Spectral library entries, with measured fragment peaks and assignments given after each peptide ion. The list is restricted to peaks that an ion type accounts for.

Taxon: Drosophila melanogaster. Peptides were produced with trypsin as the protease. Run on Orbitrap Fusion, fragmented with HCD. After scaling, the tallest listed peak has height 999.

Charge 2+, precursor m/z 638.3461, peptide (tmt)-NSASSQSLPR
158.092 [136] "y1-NH3"
175.119 [395] "y1"
230.170 [808] "intact tag"
255.145 [999] "y2-NH3"
272.171 [497] "y2"
316.217 [167] "a1"
344.212 [418] "b1"
385.255 [109] "y3"
403.250 [157] "a2"
431.244 [263] "b2"
502.281 [343] "b3"
589.313 [393] "b4"
629.339 [252] "precursor-H2O^2"
629.833 [357] "precursor-NH3^2"
658.335 [112] "b5-H2O"
676.345 [296] "b5"
687.378 [120] "y6"
774.410 [246] "y7"
776.409 [114] "a6"
804.404 [481] "b6"
845.447 [253] "y8"
863.441 [172] "a7"
873.425 [431] "b7-H2O"
891.436 [948] "b7"
932.479 [493] "y9"
976.525 [178] "a8"
986.508 [162] "b8-H2O"
1004.520 [319] "b8"
Estimated confidence: 99%

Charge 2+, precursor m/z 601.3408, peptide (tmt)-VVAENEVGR
158.093 [190] "y1-NH3"
175.119 [476] "y1"
215.114 [201] "y2-NH3"
226.082 [59] "internal-EN-H2O"
230.170 [999] "intact tag"
232.140 [113] "y2"
244.093 [139] "internal-EN"
301.244 [473] "a1"
314.182 [100] "y3-NH3"
329.239 [629] "b1"
331.209 [482] "y3"
343.161 [52] "internal-NEV"
400.312 [61] "a2"
428.307 [384] "b2"
444.173 [69] "internal-AENE"
460.252 [59] "y4"
499.345 [325] "b3"
557.268 [91] "y5-NH3"
574.295 [339] "y5"
592.337 [66] "precursor-H2O^2"
592.829 [60] "precursor-NH3^2"
628.388 [439] "b4"
703.338 [92] "y6"
742.431 [415] "b5"
774.376 [313] "y7"
843.479 [169] "a6"
871.474 [559] "b6"
873.444 [589] "y8"
970.543 [86] "b7"
Estimated confidence: 99%

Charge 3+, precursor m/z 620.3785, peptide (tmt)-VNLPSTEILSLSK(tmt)
173.128 [86] "internal-LS-CO"
201.123 [67] "internal-LS"
230.170 [453] "intact tag"
329.238 [66] "b1"
376.275 [674] "y1"
443.281 [220] "b2"
463.307 [954] "y2"
528.370 [122] "a3"
556.365 [854] "b3"
576.391 [339] "y3"
645.412 [69] "y4-H2O"
663.423 [711] "y4"
722.439 [87] "b5-H2O"
740.450 [164] "b5"
776.507 [269] "y5"
823.487 [214] "b6-H2O"
841.497 [167] "b6"
942.545 [106] "a7"
970.540 [999] "b7"
1083.623 [192] "b8"
1265.729 [73] "b10-H2O"
Estimated confidence: 99%